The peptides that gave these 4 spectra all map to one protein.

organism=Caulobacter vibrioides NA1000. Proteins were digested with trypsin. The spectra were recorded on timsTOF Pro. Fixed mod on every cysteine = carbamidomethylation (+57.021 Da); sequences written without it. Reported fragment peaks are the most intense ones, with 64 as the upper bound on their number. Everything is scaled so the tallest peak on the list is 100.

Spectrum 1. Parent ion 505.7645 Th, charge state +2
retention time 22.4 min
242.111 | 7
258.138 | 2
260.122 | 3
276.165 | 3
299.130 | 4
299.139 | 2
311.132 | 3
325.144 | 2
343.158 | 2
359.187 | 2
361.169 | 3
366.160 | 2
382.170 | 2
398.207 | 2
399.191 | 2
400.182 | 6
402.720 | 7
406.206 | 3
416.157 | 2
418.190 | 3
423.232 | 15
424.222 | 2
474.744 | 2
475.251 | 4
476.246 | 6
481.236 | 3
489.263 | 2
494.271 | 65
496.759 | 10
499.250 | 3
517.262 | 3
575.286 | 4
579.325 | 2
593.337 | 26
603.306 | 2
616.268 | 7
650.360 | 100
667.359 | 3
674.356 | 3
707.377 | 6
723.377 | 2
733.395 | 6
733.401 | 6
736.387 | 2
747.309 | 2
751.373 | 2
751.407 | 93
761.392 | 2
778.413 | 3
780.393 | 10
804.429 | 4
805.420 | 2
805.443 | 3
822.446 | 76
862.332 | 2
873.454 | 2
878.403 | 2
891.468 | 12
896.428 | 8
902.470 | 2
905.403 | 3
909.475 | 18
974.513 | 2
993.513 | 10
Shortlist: {"TSATGVAFTR": "99%"}
Assigned peaks:
* 242.111 = b3-H2O
* 260.122 = b3
* 276.165 = y2
* 343.158 = b4-H2O
* 361.169 = b4
* 400.182 = b5-H2O
* 402.720 = y8-H2O++
* 406.206 = y3-NH3
* 418.190 = b5
* 423.232 = y3
* 489.263 = a6
* 494.271 = y4
* 496.759 = precursor-H2O++
* 499.250 = b6-H2O
* 517.262 = b6
* 593.337 = y5
* 650.360 = y6
* 733.401 = y7-H2O
* 751.407 = y7
* 804.429 = y8-H2O
* 805.420 = y8-NH3
* 822.446 = y8
* 891.468 = y9-H2O
* 909.475 = y9

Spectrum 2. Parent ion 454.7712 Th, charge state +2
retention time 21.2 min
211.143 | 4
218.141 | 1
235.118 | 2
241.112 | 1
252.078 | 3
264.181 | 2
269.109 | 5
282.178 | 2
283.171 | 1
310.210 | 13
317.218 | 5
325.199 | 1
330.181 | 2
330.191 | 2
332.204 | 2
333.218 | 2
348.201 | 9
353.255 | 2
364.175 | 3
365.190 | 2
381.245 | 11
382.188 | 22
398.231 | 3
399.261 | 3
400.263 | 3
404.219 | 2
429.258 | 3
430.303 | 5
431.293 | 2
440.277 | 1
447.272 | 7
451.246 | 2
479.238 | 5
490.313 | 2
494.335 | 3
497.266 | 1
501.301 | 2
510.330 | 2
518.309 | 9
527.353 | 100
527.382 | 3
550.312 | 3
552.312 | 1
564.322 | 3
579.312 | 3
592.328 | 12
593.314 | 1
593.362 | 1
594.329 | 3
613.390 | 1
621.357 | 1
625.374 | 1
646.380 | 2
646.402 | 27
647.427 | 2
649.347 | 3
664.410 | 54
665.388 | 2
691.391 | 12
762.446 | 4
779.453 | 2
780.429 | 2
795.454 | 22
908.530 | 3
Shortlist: {"IMHPLVAK": "99%"}
Assigned peaks:
* 211.143 = internal PL
* 235.118 = internal HP
* 241.112 = internal MH-CO
* 264.181 = y5++
* 269.109 = internal MH
* 310.210 = internal PLV
* 317.218 = y3
* 348.201 = internal HPL
* 364.175 = b3-H2O
* 382.188 = b3
* 398.231 = y7++
* 430.303 = y4
* 447.272 = internal HPLV
* 451.246 = a4
* 479.238 = b4
* 510.330 = y5-NH3
* 527.353 = y5
* 592.328 = b5
* 664.410 = y6
* 691.391 = b6
* 762.446 = b7
* 795.454 = y7

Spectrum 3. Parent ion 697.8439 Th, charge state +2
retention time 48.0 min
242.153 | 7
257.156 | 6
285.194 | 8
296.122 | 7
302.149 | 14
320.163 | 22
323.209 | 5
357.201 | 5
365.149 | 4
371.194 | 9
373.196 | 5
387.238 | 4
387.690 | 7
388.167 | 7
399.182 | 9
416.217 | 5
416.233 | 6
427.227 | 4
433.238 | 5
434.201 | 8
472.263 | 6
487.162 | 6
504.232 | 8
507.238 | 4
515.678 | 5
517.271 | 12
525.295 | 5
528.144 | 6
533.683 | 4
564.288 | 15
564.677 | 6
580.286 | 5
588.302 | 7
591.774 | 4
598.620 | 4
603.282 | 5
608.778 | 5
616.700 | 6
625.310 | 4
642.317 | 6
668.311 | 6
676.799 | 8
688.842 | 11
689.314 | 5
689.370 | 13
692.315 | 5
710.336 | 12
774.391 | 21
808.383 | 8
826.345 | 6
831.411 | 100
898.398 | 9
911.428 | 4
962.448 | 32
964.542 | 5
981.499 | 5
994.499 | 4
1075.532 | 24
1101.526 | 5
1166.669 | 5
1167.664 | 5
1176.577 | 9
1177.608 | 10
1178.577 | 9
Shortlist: {"FATLMGWADQVR": "99%"}
Assigned peaks:
* 257.156 = y2-NH3
* 302.149 = b3-H2O
* 320.163 = b3
* 416.217 = y7++
* 433.238 = b4
* 517.271 = y4
* 564.288 = b5
* 580.286 = y10-NH3++
* 588.302 = y5
* 688.842 = precursor-H2O++
* 774.391 = y6
* 831.411 = y7
* 962.448 = y8
* 1075.532 = y9
* 1176.577 = y10

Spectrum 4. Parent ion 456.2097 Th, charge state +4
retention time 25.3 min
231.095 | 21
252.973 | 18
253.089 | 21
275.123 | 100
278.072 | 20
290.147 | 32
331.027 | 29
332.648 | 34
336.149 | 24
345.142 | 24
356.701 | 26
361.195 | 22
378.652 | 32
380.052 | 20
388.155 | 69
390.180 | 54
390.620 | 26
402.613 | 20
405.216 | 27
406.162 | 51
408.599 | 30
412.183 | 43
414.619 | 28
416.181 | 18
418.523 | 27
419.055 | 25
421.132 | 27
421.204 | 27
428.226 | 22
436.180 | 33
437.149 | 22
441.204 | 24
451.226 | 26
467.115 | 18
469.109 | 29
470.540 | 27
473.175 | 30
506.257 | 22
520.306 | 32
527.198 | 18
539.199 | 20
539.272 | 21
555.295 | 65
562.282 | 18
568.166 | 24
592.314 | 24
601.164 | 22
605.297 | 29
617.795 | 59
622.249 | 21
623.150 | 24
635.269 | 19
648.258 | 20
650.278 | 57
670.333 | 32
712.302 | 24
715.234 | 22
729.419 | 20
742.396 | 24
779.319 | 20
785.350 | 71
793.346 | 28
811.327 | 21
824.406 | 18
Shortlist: {"HHMFEEILDDHKDR": "98%"}
Assigned peaks:
* 275.123 = b2
* 290.147 = y2
* 388.155 = b3-H2O
* 406.162 = b3
* 441.204 = y7-NH3++
* 506.257 = y8++
* 555.295 = y4
* 562.282 = y9-NH3++
* 670.333 = y5
* 785.350 = y6
* 811.327 = b6

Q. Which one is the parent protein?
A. Pyruvate, phosphate dikinase (CCNA_01538, A0A0H3C7L8).

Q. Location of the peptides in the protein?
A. HHMFEEILDDHKDR (160-173), TSATGVAFTR (260-269), FATLMGWADQVR (541-552), IMHPLVAK (723-730).

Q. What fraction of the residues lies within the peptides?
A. 5%, that is 44 of 896 residues.